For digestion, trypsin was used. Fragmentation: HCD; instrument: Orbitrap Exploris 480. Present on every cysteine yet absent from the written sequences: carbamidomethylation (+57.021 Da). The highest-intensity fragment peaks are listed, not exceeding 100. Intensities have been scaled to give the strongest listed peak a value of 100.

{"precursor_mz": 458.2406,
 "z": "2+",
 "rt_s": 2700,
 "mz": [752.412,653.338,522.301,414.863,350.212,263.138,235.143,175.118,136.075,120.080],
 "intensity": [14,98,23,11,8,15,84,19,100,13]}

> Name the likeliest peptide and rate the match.
YVMSLFR
Confidence: 99%
Other contenders: none

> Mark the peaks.
| m/z | ion |
|---|---|
| 120.08 | imm. F |
| 136.08 | imm. Y |
| 175.12 | y1 |
| 235.14 | a2 |
| 263.14 | b2 |
| 522.30 | y4 |
| 653.34 | y5 |
| 752.41 | y6 |

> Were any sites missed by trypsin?
No missed cleavages.

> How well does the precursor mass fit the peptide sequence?
The theoretical m/z is 458.2415, which gives an error of -1.9 ppm.